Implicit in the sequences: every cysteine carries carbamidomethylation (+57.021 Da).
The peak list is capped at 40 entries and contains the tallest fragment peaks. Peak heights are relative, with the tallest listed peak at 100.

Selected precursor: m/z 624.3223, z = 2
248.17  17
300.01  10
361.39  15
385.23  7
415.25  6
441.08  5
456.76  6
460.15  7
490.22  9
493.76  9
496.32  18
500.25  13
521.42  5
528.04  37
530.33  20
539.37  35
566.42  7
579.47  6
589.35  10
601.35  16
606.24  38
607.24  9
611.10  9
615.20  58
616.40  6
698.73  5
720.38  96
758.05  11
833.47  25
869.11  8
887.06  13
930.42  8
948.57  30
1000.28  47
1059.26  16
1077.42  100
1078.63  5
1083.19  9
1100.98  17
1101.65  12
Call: AVEDLTEELTK - very high
Modifications: none | Chemical formula: C53H90N12O22 | Error: +0.6 ppm | Share of listed intensity explained: 73% | Species: Oryza sativa | Neutral mass: 1246.630 Da
Labelled peaks:
1077.42	y9+
720.38	y6+
615.20	precursor-H2O++
1000.28	b9+
528.04	b5+
539.37	y9++
948.57	y8+
833.47	y7+
530.33	y9-H2O++
248.17	y2+
601.35	y5-H2O+ or a6+
361.39	y3+
500.25	a5+
1101.65	b10+
758.05	b7+
300.01	b3+
490.22	y4+
611.10	b6-H2O+
930.42	y8-H2O+
415.25	b4+

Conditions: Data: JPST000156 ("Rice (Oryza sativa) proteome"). The biological material was derived from Oryza sativa. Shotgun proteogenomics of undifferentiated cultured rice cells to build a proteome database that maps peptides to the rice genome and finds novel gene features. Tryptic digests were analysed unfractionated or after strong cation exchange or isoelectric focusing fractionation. Recorded for this sample: material: undifferentiated cultured cells; extract: tryptic digest; fraction: SCX fraction 1. Digestion was done with trypsin. Note that the instrument was LTQ Orbitrap. Low-resolution MS/MS; allow 0.5 m/z on fragment masses.